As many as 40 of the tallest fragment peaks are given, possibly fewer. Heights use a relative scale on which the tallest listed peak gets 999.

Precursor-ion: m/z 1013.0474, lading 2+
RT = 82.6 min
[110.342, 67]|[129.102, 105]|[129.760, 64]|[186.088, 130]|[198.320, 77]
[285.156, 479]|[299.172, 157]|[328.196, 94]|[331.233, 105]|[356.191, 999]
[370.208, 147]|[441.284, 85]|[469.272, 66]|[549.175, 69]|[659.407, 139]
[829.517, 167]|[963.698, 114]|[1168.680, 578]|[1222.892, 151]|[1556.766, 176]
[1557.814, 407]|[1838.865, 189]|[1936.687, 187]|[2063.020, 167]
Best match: AVNAIGESDPLEAVNTIIAK
Est. probability: 90%
Modified residues: none; Formula: C88H149N23O31; Intensity explained: 63%; Bond coverage: 7 of 19; Measured neutral mass: 2024.080 Da
Interpreted peaks: 129.102 y1-H2O | 186.088 int. NA | 285.156 b3 | 299.172 int. NAI | 328.196 a4 | 331.233 y3 | 356.191 b4 | 441.284 a5 | 469.272 b5 | 659.407 y6 | 829.517 y8 | 1168.680 y11

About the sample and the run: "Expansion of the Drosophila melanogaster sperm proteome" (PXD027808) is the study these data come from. The analysed material came from Drosophila melanogaster. Conditions of this sample: strain: w1118; material: sperm from seminal vesicles; time: 7 days old; medium: cornmeal medium. The peptides come from proteins digested with trypsin. Run on Q Exactive.